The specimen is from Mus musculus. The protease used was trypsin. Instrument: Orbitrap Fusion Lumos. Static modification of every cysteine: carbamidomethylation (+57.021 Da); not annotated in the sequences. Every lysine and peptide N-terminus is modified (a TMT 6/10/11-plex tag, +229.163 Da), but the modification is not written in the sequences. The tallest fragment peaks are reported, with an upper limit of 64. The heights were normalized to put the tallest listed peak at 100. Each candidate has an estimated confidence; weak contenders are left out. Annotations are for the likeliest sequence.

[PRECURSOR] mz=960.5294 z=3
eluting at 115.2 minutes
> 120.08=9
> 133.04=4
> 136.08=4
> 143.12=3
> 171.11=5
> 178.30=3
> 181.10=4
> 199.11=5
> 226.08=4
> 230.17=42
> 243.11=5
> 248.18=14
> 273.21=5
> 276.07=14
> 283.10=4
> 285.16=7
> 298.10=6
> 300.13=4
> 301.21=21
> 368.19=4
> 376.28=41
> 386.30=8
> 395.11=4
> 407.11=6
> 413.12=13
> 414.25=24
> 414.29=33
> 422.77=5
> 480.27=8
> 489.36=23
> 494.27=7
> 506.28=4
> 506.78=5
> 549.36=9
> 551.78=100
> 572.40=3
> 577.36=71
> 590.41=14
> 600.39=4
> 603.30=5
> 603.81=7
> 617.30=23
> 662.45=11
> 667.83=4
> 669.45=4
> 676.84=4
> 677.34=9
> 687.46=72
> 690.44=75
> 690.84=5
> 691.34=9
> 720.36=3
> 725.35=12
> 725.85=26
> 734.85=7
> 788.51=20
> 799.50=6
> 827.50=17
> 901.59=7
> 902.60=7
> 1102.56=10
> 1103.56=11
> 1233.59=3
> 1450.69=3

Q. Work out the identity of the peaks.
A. 376.28 is y1+ +K | 489.36 is y2+ +L | 590.41 is y3+ +T | 687.46 is y4+ +P | 788.51 is y5+ +T | 901.59 is y6+ +L | 301.21 is b1+ +A | 414.29 is b2+ +I | 577.36 is b3+ +Y | 690.44 is b4+ +I | 827.50 is b5+ +H | 414.25 is b5++ | 494.27 is b6++ +C | 1102.56 is b7+ +D | 551.78 is b7++ | 1233.59 is b8+ +M | 617.30 is b8++ | 690.84 is b9++ +F | 572.40 is y3-H2O+ | 669.45 is y4-H2O+ | 725.35 is b10-H2O++ | 273.21 is a1+ | 386.30 is a2+ | 549.36 is a3+ | 662.45 is a4+ | 799.50 is a5+ | 143.12 is int. GL-CO | 171.11 is int. GL | 181.10 is int. TP-H2O | 199.11 is int. TP | 243.11 is int. QN | 276.07 is int. CD | 285.16 is int. NGL | 298.10 is int. HC | 300.13 is int. QNG | 407.11 is int. CDM | 413.12 is int. HCD | 120.08 is imm. F | 133.04 is imm. C(cam) | 136.08 is imm. Y | 230.17 is cleaved tag | 902.60 is y6+ iso1 | 1103.56 is b7+ iso1

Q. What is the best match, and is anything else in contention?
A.
1) AIYIHCDMFSVQNGLLTPTLK	0.99